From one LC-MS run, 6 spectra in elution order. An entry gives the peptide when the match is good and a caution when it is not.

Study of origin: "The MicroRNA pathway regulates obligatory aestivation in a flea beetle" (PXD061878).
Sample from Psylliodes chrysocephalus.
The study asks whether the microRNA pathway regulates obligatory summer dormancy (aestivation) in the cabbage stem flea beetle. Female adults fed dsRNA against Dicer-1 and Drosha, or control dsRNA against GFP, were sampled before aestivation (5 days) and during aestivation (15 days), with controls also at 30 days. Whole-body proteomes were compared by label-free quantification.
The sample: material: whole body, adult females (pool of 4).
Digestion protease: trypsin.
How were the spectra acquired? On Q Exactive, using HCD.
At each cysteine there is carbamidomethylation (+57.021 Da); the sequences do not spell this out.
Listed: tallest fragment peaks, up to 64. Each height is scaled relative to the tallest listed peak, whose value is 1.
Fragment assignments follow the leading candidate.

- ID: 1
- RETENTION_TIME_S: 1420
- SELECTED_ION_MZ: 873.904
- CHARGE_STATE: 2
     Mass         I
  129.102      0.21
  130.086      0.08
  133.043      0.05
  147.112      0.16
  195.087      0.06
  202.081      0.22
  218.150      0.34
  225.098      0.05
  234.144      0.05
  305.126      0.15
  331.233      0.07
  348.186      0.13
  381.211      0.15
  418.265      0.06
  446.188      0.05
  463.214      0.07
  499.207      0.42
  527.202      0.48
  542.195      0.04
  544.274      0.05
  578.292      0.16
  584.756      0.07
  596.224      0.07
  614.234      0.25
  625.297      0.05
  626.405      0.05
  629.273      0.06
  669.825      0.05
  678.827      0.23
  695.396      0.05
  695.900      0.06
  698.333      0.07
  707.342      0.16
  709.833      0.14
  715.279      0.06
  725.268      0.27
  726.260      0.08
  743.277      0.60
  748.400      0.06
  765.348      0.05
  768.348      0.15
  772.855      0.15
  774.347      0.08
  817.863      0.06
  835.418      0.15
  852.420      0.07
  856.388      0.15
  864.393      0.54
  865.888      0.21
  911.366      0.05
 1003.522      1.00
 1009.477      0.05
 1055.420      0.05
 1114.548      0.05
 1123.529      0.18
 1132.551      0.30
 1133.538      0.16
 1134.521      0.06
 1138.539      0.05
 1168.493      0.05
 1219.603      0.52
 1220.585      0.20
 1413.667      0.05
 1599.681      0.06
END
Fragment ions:
129.10 → y(1)-H2O
130.09 → y(1)-NH3
133.04 → immonium C(cam)
147.11 → y(1)
195.09 → GH internal
202.08 → b(2)
218.15 → y(2)
225.10 → HS internal
305.13 → a(3)
331.23 → y(3)
418.27 → y(4)
499.21 → a(5)
527.20 → b(5)
578.29 → y(5)
584.76 → b(12)^2
596.22 → b(6)-H2O
614.23 → b(6)
669.83 → y(13)-H2O^2
678.83 → y(13)^2
698.33 → y(14)-H2O^2
707.34 → y(14)^2
715.28 → a(7)
725.27 → b(7)-H2O
743.28 → b(7)
748.40 → y(7)
772.86 → y(15)^2
864.39 → parent-H2O^2
911.37 → b(9)
1003.52 → y(10)
1055.42 → b(11)
1114.55 → y(11)-H2O
1132.55 → y(11)
1168.49 → b(12)
1219.60 → y(12)
1413.67 → y(14)
1599.68 → b(16)
ID: SNMGHSEPASGLCSLAK isolated at M+1
Posterior probability: 0.99

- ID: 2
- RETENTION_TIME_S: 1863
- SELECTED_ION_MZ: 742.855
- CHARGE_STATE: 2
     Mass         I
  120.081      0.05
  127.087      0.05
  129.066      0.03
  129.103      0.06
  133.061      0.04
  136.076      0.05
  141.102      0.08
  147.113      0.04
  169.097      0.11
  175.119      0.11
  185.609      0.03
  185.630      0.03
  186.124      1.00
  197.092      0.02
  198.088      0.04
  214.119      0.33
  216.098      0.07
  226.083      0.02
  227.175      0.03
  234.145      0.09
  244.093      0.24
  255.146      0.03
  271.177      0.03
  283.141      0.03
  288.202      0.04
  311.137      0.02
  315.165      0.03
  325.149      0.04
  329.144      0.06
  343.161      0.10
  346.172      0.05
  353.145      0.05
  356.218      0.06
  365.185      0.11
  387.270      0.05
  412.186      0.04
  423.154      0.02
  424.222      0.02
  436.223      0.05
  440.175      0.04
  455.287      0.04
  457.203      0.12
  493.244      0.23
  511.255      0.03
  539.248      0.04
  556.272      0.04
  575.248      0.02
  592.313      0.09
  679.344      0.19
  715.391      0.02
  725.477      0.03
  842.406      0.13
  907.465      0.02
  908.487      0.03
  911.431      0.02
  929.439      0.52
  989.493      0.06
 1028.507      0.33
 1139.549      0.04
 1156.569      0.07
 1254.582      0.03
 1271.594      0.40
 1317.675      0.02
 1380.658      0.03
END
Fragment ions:
129.07 → GA internal
129.10 → y(1)-H2O
136.08 → immonium Y
147.11 → y(1)
186.12 → a(2)
197.09 → b(2)-NH3
214.12 → b(2)
216.10 → N(+0.98)Q-CO internal
234.15 → y(2)
244.09 → N(+0.98)Q internal
311.14 → b(3)-H2O
315.17 → QVS internal
329.14 → b(3)
343.16 → VN(+0.98)Q internal
365.19 → y(3)
436.22 → y(4)
440.18 → b(4)-NH3
457.20 → b(4)
493.24 → y(5)
539.25 → b(5)-NH3
556.27 → b(5)
592.31 → y(6)
679.34 → y(7)
842.41 → y(8)
911.43 → y(9)-H2O
929.44 → y(9)
1028.51 → y(10)
1139.55 → y(11)-NH3
1156.57 → y(11)
1271.59 → y(12)
ID: NVN(+0.98)QVSYSVGAMSK
Posterior probability: 0.99

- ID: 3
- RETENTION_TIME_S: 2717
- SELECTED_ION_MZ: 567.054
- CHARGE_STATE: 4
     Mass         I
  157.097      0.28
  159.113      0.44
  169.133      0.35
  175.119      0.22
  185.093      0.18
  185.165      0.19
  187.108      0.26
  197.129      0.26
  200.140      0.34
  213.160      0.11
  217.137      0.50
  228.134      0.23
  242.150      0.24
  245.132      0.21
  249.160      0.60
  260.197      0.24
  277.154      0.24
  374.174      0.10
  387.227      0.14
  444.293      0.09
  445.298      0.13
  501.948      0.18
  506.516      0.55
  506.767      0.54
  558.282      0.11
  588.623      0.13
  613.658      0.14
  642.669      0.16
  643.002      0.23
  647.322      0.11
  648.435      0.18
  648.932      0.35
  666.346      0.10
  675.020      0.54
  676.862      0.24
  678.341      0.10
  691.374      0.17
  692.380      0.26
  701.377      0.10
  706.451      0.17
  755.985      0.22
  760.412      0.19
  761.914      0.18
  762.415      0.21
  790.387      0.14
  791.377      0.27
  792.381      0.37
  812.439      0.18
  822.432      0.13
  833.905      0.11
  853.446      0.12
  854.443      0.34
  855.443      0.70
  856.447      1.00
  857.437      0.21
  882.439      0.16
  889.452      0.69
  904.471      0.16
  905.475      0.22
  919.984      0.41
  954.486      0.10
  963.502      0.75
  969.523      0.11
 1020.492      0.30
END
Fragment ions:
242.15 → b(3)
260.20 → y(2)
387.23 → y(6)^2
506.52 → y(19)^4
506.77 → y(19)^4 M+1
613.66 → y(17)^3
642.67 → y(18)^3
643.00 → y(18)^3 M+1
675.02 → y(19)^3
676.86 → y(11)^2
761.91 → y(13)^2
762.42 → y(13)^2 M+1
812.44 → y(14)^2
919.98 → y(17)^2
954.49 → y(18)-H2O^2
963.50 → y(18)^2
ID: AAVPSGASTGIHEALELRDEIK isolated at M+1
Posterior probability: 0.90

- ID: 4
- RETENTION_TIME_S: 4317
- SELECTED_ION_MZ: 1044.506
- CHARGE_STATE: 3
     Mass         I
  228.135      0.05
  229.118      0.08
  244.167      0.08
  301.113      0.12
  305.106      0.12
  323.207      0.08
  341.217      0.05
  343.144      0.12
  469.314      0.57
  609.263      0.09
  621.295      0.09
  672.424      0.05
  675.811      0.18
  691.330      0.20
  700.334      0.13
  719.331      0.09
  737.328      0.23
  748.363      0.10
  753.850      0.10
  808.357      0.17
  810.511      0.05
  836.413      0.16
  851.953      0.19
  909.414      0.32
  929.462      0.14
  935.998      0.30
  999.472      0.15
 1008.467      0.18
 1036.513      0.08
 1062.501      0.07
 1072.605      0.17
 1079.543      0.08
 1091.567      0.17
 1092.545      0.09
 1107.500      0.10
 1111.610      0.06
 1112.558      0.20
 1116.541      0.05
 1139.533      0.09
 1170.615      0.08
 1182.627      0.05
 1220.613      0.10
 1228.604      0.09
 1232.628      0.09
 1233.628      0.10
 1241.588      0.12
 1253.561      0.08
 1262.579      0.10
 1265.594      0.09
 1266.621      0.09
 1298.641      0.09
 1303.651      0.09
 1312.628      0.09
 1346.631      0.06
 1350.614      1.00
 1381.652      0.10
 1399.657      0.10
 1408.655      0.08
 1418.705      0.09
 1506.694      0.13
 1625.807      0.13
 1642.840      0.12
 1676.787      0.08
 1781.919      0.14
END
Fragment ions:
672.42 → y(6)
719.33 → b(6)
1072.61 → y(10)
1232.63 → y(11)
1233.63 → y(11) M+1
1303.65 → y(12)
1399.66 → y(24)^2
ID: SDQKPYMQEYNVDLNACGPM(+15.99)VLDALIK isolated at M+3
Posterior probability: 0.50
Also possible: SDQKPYMQEYNVDLN(+0.98)ACGPM(+15.99)VLDALIK isolated at M+2 - 0.05

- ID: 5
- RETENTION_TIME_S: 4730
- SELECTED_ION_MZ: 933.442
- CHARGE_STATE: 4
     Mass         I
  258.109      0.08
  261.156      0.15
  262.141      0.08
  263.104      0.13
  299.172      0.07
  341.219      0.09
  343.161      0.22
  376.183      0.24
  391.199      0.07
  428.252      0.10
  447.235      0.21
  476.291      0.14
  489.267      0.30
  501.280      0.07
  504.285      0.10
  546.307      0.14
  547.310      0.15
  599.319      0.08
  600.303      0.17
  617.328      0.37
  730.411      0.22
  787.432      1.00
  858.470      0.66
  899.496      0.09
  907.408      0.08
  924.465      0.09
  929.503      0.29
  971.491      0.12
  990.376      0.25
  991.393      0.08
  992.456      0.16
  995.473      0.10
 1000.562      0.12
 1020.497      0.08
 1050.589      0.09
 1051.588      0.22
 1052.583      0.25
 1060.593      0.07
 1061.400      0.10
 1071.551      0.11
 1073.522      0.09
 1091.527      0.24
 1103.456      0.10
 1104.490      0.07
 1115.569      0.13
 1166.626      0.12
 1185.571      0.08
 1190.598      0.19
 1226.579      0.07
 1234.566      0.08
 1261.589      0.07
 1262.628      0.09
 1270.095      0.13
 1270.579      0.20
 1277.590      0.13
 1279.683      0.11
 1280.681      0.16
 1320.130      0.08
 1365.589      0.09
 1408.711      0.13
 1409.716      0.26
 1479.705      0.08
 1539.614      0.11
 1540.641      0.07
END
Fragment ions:
258.11 → DAA internal
262.14 → y(2)
263.10 → DF internal
299.17 → GIQ internal
341.22 → b(4)
343.16 → LND internal
376.18 → y(3)
476.29 → a(5)
489.27 → y(4)
504.29 → b(5)
599.32 → y(5)-H2O
600.30 → y(5)-NH3
617.33 → y(5)
730.41 → y(6)
787.43 → y(7)
858.47 → y(8)
929.50 → y(9)
992.46 → b(9)
995.47 → y(19)^2
1000.56 → y(10)
1073.52 → b(10)-H2O
1091.53 → b(10)
1115.57 → y(11)
1190.60 → b(11)
1226.58 → y(23)^2
1261.59 → y(24)-NH3^2
1262.63 → y(12)
1270.10 → y(24)^2
1479.71 → b(14)
ID: GILGYTEEEVVSSDFISDDHSSVFDAAAGIQLNDK isolated at M+2
Posterior probability: 0.99

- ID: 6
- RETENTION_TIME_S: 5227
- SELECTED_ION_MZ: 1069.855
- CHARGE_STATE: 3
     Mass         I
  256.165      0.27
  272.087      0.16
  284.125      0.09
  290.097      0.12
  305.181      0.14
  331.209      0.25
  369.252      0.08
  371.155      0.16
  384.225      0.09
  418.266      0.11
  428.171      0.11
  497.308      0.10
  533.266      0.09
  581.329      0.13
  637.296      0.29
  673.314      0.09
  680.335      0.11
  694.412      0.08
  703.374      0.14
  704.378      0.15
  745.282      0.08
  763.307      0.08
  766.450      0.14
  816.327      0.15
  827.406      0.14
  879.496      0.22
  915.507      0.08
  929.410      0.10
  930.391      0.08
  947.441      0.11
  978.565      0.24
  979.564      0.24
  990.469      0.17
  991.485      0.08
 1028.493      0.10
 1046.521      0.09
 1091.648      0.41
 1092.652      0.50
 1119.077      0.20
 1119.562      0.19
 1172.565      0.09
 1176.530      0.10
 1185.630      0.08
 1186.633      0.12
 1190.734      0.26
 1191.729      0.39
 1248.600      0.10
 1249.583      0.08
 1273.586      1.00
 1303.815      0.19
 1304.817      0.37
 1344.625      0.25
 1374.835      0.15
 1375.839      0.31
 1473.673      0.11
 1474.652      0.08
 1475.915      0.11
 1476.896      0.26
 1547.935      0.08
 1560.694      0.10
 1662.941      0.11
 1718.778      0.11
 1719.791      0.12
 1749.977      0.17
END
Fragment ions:
256.17 → b(3)
284.13 → PGE internal
331.21 → y(3)
369.25 → b(4)
497.31 → b(6)
533.27 → y(5)
637.30 → y(11)^2
680.34 → y(6)
766.45 → b(9)-H2O
827.41 → y(7)
915.51 → b(10)
990.47 → y(8)
1176.53 → y(10)
1273.59 → y(11)
1344.63 → y(12)
1473.67 → y(13)
1560.69 → y(14)
1718.78 → y(16)
1719.79 → y(16) M+1
ID: ALALGASTVMMGSLLAGTSEAPGEYFFSDGVR isolated at M+2
Posterior probability: 0.99